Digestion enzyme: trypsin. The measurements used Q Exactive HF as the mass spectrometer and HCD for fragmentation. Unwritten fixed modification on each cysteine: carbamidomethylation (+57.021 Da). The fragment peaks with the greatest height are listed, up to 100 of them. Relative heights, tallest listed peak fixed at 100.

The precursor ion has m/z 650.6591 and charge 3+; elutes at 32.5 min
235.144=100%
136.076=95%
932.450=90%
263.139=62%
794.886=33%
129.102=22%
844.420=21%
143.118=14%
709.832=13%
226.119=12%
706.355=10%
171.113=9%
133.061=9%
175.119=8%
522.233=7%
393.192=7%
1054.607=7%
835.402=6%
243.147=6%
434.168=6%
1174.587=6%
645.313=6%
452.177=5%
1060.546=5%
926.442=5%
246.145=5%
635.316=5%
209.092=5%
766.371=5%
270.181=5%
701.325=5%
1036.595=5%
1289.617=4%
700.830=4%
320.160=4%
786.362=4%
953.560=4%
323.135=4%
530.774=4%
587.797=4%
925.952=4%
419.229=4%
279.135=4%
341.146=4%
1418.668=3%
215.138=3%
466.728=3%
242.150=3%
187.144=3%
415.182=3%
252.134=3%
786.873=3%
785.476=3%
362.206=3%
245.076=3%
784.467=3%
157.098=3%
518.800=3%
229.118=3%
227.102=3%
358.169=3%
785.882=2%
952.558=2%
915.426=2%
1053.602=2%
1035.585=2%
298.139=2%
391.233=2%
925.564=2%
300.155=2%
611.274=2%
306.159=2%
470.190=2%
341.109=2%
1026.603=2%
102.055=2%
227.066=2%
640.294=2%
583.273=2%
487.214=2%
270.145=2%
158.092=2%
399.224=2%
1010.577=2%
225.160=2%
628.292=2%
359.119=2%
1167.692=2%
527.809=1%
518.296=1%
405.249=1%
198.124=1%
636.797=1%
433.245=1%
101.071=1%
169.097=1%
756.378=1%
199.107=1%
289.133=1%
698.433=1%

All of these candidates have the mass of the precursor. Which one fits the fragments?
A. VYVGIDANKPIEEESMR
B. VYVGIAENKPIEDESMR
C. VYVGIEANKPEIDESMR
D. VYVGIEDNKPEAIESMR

D: VYVGIEDNKPEAIESMR.

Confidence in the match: very strong, 99%
Peak identities:
  102.055 imm. E
  129.102 int. VG-28
  136.076 imm. Y
  143.118 int. GI-28
  157.098 int. VG
  158.092 y1-17
  171.113 int. GI
  175.119 y1
  199.107 int. PE-28
  209.092 int. PE-18
  227.066 int. ED-18
  227.102 int. PE
  235.144 a2
  243.147 int. NK
  245.076 int. ED
  263.139 b2
  270.181 int. VGI
  289.133 y2-17
  298.139 int. PEA
  300.155 int. GIE
  306.159 y2
  320.160 int. YVG
  341.109 int. EDN-18
  358.169 int. DNK
  359.119 int. EDN
  362.206 b3
  391.233 a4
  393.192 y3
  399.224 int. VGIE
  415.182 int. GIED
  419.229 b4
  433.245 int. YVGI
  466.728 y8^2+
  487.214 int. EDNK
  522.233 y4
  530.774 y9^2+
  587.797 y10^2+
  635.316 y5
  636.797 y11-17^2+
  645.313 y11^2+
  700.830 y12-18^2+
  701.325 y12-17^2+
  706.355 y6
  709.832 y12^2+
  766.371 y13^2+
  785.882 y14-18^2+
  794.886 y14^2+
  835.402 y7
  844.420 y15^2+
  915.426 y8-17
  925.952 y16^2+
  932.450 y8
  1060.546 y9
  1174.587 y10
  1289.617 y11
  1418.668 y12